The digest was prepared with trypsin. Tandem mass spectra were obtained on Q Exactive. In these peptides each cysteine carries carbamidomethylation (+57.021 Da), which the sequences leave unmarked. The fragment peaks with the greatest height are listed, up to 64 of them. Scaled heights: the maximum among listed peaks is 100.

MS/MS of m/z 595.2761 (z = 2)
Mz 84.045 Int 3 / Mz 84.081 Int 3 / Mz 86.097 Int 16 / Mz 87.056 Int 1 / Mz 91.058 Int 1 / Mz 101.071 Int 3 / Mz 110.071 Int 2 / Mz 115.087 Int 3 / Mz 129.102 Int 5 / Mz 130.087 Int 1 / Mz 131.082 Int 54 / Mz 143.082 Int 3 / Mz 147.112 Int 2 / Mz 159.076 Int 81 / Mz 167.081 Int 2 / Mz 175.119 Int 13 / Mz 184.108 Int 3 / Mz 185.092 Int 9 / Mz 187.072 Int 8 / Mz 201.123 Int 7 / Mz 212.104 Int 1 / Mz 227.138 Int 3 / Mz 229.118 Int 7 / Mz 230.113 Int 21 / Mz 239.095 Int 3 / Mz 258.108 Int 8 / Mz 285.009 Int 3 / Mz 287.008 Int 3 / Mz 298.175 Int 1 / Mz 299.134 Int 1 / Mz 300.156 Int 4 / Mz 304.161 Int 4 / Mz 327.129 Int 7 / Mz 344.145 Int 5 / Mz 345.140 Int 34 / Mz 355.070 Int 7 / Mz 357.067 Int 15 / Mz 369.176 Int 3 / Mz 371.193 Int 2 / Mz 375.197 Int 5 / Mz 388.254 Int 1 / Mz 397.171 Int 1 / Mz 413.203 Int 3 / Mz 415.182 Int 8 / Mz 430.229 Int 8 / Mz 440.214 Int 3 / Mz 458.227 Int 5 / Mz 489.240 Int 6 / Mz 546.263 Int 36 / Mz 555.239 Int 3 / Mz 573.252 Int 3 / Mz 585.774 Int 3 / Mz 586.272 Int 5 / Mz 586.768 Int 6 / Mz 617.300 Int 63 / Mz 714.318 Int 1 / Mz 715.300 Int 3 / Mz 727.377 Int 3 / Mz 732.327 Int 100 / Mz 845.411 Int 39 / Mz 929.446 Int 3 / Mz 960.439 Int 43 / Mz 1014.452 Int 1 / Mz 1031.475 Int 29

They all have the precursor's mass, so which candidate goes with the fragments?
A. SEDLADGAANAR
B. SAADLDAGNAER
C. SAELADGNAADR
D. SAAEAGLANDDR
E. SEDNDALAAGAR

The answer is B, SAADLDAGNAER.

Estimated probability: 0.99
Interpreted peaks: y7 (732.327), b2 (159.076), y6 (617.300), a2 (131.082), y9 (960.439), y8 (845.411), y5 (546.263), b4 (345.140), y10 (1031.475), b3 (230.113), immonium L/I (86.097), y1 (175.119), a5 (430.229), internal ADLD (415.182), internal AAD (258.108), internal AD (187.072), internal DL-CO (201.123), internal DL (229.118), b4-H2O (327.129), y4 (489.240), precursor-NH3^2+ (586.768), y3 (375.197), internal DLD (344.145), precursor-H2O^2+ (586.272), b5 (458.227), internal ADL (300.156), y2 (304.161), y7-NH3 (715.300), internal AA-CO (115.087), b6-H2O (555.239), internal AA (143.082), b6 (573.252), immonium E-H2O (84.045), b5-H2O (440.214), internal AADL (371.193), b3-H2O (212.104), y7-H2O (714.318), immonium N (87.056), y10-NH3 (1014.452)